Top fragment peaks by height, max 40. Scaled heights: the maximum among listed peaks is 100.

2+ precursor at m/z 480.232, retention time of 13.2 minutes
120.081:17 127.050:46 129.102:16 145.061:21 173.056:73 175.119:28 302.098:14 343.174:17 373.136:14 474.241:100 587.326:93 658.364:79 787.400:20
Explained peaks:
175.119  y_1
474.241  y_4
587.326  y_5
658.364  y_6
787.400  y_7
173.056  b_2
302.098  b_3
373.136  b_4
343.174  y_3-NH3
145.061  a_2
Candidate: GDEAINNAR
Probability: 99%
Next best: n/a
Chemical formula: C37H62N14O16
Source protein: Calcofluor white hypersensitive protein (AFUA_3G09830, Q4WXK5)
Location: 68-76
Peptide ends: one end was not made by the enzyme
Residues the ladder does not order: G1-D2, N6-A8

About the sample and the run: Sample conditions: material: resting conidia. Digestion enzyme: trypsin. Spectra were acquired on Q Exactive.